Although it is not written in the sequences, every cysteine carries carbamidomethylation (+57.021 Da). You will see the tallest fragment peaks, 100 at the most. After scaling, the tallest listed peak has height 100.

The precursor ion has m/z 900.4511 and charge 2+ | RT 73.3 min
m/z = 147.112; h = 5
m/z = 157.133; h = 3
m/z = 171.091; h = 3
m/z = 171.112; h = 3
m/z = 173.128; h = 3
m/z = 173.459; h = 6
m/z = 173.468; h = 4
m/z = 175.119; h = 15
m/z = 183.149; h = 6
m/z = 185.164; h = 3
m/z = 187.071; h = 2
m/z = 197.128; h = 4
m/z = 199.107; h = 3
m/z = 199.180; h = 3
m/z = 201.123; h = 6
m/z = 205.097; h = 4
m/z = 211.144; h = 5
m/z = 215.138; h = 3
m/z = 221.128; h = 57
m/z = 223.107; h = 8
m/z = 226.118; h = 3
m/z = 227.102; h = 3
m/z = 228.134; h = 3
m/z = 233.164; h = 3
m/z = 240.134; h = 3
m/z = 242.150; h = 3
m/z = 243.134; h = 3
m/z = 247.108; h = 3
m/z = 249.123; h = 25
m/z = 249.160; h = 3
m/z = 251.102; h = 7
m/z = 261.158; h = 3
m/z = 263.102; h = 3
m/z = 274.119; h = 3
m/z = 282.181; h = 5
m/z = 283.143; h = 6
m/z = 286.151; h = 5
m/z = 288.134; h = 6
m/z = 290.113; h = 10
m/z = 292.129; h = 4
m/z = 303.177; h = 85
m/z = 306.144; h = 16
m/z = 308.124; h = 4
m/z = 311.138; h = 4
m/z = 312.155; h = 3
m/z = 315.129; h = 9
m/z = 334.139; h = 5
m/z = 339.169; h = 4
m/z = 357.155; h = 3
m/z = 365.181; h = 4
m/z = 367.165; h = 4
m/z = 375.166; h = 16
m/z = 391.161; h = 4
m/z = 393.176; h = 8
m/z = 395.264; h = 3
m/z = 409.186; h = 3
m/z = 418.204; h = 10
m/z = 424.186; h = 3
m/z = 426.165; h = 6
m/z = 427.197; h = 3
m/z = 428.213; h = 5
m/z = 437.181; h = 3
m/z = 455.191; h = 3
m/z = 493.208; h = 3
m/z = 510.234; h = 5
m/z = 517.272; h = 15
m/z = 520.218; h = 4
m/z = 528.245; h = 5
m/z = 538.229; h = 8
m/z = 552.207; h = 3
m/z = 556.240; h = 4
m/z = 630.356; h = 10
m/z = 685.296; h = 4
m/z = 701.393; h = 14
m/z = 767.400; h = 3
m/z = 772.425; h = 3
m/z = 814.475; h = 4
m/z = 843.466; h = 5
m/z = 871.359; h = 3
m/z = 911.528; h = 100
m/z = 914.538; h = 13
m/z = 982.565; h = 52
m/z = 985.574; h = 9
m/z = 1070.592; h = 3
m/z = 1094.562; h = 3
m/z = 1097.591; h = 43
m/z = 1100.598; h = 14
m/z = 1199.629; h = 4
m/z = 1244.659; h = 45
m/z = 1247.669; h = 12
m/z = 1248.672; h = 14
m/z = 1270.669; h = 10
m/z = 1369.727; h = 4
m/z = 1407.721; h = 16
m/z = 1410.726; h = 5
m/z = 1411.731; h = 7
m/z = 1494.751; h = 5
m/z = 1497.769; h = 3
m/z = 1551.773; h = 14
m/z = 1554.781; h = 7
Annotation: 911.528 -> y8+ | 303.177 -> y2+ | 221.128 -> a2+ | 982.565 -> y9+ | 1244.659 -> y11+ | 1097.591 -> y10+ | 249.123 -> b2+ | 1407.721 -> y12+ | 306.144 -> b3+ | 375.166 -> b4-H2O+ | 517.272 -> y4+ | 175.119 -> y1+ | 701.393 -> y6+ | 1551.773 -> y14+ | 418.204 -> y3+ | 290.113 -> int. GSY-H2O | 630.356 -> y5+ | 393.176 -> b4+ | 538.229 -> b5-H2O+ | 223.107 -> int. SY-CO | 251.102 -> int. SY | 183.149 -> int. PI-CO | 426.165 -> int. YFD | 283.143 -> int. YF-CO | 288.134 -> b3-H2O+ | 282.181 -> int. API | 1494.751 -> y13+ | 528.245 -> a5+ | 211.144 -> int. PI | 286.151 -> y2-NH3+ | 334.139 -> int. FDA | 292.129 -> int. FGS | 685.296 -> b6-H2O+ | 814.475 -> y7+ | 308.124 -> int. GSY | 311.138 -> int. YF | 556.240 -> b5+ | 205.097 -> int. FG | 365.181 -> a4+ | 455.191 -> int. FGSY | 274.119 -> int. FGS-H2O | 263.102 -> int. FD | 395.264 -> int. PIAI | 871.359 -> b8-H2O+
Match: TFGSYFDAPIAIVDQR
Certainty: almost certain, 99%
Other contenders: none
Mods: none
Formula: C83H122N20O25
Monoisotopic mass: 1798.8890 Da
Error: -0.8 ppm
Explained intensity: 72%
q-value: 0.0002
Neutral mass: 1798.888 Da
Residues whose order the peaks leave open: T1-F2
Further peaks fit a co-eluting peptide: DAQLVAENIALQLENR, charge 2, m/z 898.98; its peaks: 187.071 -> b2+ | 315.129 -> b3+ | 428.213 -> b4+ | 772.425 -> y6+ | 843.466 -> y7+ | 1070.592 -> y9+ | 1199.629 -> y10+ | 1270.669 -> y11+

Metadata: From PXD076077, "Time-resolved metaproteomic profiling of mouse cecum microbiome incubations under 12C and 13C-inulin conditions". Mouse cecal microbial communities were incubated anaerobically in diluted medium with inulin, either unlabeled or uniformly 13C-labeled, to trace substrate assimilation into proteins by proteomic stable isotope probing. Samples were taken over a 24-hour time course (0–24 h) with biological replicates and analysed by label-free metaproteomics. Cecal microbial cells incubated anaerobically at 37 °C in 10-fold diluted Gifu medium with 4 g/l inulin or U-13C-inulin; proteins trypsin-digested; label-free DDA LC-MS/MS on Orbitrap Fusion. Protein digestion was performed with trypsin. Fragmentation was carried out by HCD, with Orbitrap Fusion as the instrument.